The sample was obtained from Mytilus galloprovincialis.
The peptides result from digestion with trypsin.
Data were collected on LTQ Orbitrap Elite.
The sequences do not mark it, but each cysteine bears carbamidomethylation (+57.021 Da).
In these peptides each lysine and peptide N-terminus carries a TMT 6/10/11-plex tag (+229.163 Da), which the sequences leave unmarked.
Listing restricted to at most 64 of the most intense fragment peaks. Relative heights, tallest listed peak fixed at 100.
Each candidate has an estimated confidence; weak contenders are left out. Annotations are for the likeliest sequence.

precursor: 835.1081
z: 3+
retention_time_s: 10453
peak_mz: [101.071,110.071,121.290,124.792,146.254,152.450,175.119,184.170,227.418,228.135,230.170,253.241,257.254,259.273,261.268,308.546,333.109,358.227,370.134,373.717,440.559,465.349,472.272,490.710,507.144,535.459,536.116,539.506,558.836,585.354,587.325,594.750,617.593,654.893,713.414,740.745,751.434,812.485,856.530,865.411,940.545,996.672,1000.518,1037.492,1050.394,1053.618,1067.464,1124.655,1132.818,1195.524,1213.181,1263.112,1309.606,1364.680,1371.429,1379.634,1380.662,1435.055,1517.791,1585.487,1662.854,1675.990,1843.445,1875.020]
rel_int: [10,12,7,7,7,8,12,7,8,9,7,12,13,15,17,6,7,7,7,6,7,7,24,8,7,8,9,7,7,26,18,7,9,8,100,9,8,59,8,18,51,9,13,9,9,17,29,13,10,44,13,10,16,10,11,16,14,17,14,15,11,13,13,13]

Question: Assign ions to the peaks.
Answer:
b4	713.41
b5	812.49
b6	940.55
y10	1195.52
y9	1067.46
b3	585.35
b2	472.27
y7	865.41
y5	587.33
b7	1053.62
y12	1379.63
b8	1124.66
y1	175.12
immonium Q	101.07
NL internal	228.14
b1	358.23
tag ion	230.17

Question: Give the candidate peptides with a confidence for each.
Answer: QNLQVQLAAIQSDYDNLNAR
Posterior probability: 99%

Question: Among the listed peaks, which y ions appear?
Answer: y1, y5, y7, y9, y10 and y12.

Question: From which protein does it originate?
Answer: Paramyosin (O96064), residues 252 to 271 (shared; other genes: 1).

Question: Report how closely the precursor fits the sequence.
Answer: The error is -0.2 ppm, given a calculated m/z of 835.1083.